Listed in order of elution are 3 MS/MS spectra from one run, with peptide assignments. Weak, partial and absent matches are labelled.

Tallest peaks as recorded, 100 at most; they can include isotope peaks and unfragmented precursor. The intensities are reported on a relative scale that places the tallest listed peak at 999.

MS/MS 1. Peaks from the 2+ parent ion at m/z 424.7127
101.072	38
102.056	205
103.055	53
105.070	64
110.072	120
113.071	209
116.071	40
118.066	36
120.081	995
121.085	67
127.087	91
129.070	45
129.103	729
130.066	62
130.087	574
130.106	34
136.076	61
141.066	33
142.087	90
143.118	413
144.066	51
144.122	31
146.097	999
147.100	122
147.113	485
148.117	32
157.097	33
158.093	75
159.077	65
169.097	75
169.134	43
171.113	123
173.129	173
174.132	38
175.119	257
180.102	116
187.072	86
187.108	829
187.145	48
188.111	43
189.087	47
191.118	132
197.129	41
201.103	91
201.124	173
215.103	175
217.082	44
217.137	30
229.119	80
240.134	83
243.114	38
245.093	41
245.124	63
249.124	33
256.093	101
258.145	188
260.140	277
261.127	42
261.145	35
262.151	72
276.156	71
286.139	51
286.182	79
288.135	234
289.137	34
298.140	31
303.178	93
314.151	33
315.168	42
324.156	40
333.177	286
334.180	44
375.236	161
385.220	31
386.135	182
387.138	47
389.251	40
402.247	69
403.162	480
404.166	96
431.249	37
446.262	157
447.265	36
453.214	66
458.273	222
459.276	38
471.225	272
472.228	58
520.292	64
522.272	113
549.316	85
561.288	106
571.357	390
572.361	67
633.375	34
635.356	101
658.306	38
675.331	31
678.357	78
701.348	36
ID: (+26.02)-FNDLGEK
P(correct): 90%
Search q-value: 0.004
From protein: Albumin (ALB, P35747)
Protein positions: 35-41
Fragment assignments: 146.10 [a(1)]; 120.08 [immonium F]; 129.10 [y(1)-H2O]; 130.09 [y(1)-NH3]; 147.11 [y(1)]; 403.16 [b(3)]; 333.18 [y(3)]; 260.14 [a(2)]; 288.14 [b(2)]; 102.06 [immonium E]; 258.15 [y(2)-H2O]; 386.14 [b(3)-NH3]; 446.26 [y(4)]; 147.10 [a(1) isotope]; 561.29 [y(5)]; 404.17 [b(3) isotope]; 276.16 [y(2)]; 121.09 [immonium F isotope]; 286.14 [internal DLG]; 387.14 [b(3)-NH3 isotope]; 334.18 [y(3) isotope]; 315.17 [y(3)-H2O]; 658.31 [y(6)-NH3]; 447.27 [y(4) isotope]; 261.15 [a(2) isotope]; 130.11 [y(1)-H2O isotope]; 289.14 [b(2) isotope]; 148.12 [y(1) isotope]; 675.33 [y(6)]

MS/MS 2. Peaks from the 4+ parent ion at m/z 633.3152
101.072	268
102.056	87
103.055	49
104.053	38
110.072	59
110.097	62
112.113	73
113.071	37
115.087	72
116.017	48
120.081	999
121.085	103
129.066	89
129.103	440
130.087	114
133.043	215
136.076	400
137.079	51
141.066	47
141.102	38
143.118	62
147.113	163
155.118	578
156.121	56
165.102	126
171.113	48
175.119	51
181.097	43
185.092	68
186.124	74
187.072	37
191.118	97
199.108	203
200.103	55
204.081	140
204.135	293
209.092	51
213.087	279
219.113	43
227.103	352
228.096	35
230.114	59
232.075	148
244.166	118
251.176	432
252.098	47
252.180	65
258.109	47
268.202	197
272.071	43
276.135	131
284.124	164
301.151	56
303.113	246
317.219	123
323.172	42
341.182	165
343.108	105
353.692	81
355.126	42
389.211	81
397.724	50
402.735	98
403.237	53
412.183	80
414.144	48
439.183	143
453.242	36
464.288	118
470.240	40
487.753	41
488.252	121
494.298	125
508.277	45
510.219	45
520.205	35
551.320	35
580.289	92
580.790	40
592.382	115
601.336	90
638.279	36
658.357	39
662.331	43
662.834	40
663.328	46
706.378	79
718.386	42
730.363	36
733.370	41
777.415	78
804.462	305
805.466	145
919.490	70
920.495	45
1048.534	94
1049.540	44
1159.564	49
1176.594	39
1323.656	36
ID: (+26.02)-LKPEPDAQC(+57.02)AAFQEDPDKFLGK
P(correct): 85%
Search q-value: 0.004
Fragment assignments: 120.08 [immonium F]; 129.10 [y(1)-H2O]; 251.18 [b(2)-NH3]; 804.46 [y(7)]; 204.14 [y(2)]; 101.07 [immonium Q]; 303.11 [internal C(+57.02)AA]; 133.04 [immonium C(cam)]; 268.20 [b(2)]; 341.18 [internal PDK]; 284.12 [internal PDA]; 147.11 [y(1)]; 805.47 [y(7) isotope]; 439.18 [internal PEPD]; 494.30 [b(4)]; 317.22 [y(3)]; 488.25 [internal PDKF]; 464.29 [y(4)]; 592.38 [y(5)]; 130.09 [y(1)-NH3]; 121.09 [immonium F isotope]; 402.74 [y(7)++]; 1048.53 [y(9)]; 580.29 [y(10)-NH3++]; 601.34 [internal PDKFL]; 102.06 [immonium E]; 353.69 [b(6)++]; 389.21 [b(7)++]; 412.18 [internal PDAQ]; 706.38 [b(6)]; 777.42 [b(7)]; 186.12 [y(2)-H2O]; 112.11 [a(1)]; 919.49 [y(8)]; 252.18 [b(2)-NH3 isotope]; 403.24 [y(7)++ isotope]; 1159.56 [y(10)-NH3]; 510.22 [internal PEPDA]; 920.50 [y(8) isotope]; 1049.54 [y(9) isotope]; 662.33 [y(11)++]; 733.37 [y(13)++]; 662.83 [y(11)++ isotope]; 580.79 [y(10)-NH3++ isotope]; 1176.59 [y(10)]; 658.36 [internal PDKFLG]; 1323.66 [y(11)]; 453.24 [b(8)++]; 638.28 [internal PEPDAQ]; 520.21 [internal FQED]

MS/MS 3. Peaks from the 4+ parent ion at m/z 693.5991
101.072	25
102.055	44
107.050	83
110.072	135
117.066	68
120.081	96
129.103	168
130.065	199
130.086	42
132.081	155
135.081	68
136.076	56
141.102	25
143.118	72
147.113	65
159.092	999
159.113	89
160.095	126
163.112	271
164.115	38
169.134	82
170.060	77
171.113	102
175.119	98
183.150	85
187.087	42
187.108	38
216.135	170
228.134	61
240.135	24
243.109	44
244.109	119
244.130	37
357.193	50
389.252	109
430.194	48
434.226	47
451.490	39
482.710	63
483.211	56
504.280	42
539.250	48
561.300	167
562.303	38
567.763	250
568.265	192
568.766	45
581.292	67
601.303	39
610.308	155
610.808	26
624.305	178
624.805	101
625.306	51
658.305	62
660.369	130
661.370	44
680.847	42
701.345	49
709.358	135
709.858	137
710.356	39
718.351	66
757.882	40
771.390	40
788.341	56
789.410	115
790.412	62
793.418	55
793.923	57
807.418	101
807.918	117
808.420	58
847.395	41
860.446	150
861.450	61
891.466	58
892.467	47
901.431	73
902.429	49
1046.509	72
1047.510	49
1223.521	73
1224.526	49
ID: (+57.02)-SVDGKEDLIWGLLNQAQEHFGTEK
P(correct): 55%
Not ruled out: SVDGK(+57.02)EDLIWGLLNQAQEHFGTEK (confidence 5%)
Fragment assignments (best match): 159.09 [immonium W]; 216.14 [a(2)]; 129.10 [y(1)-H2O]; 110.07 [immonium H]; 160.10 [immonium W isotope]; 120.08 [immonium F]; 901.43 [b(8)]; 117.07 [a(1)]; 581.29 [y(5)]; 718.35 [y(6)]; 147.11 [y(1)]; 788.34 [b(7)]; 357.19 [internal IWG]; 701.35 [y(12)++]; 902.43 [b(8) isotope]; 430.19 [internal DGKE]; 434.23 [y(4)]; 102.06 [immonium E]; 130.09 [y(1)-NH3]; 847.40 [y(7)]; 757.88 [y(13)++]; 244.13 [b(2)]; 101.07 [immonium Q]

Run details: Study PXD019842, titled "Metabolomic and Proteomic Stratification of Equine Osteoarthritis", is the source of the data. Sample: Equus caballus. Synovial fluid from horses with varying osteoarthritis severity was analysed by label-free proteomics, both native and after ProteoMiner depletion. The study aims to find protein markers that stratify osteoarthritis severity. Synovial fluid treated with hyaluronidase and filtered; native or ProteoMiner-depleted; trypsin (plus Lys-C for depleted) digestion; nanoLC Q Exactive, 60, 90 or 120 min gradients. Recorded for this sample: material: synovial fluid; extract: native (no depletion). Proteolysis: trypsin. The measurements were made on Q Exactive.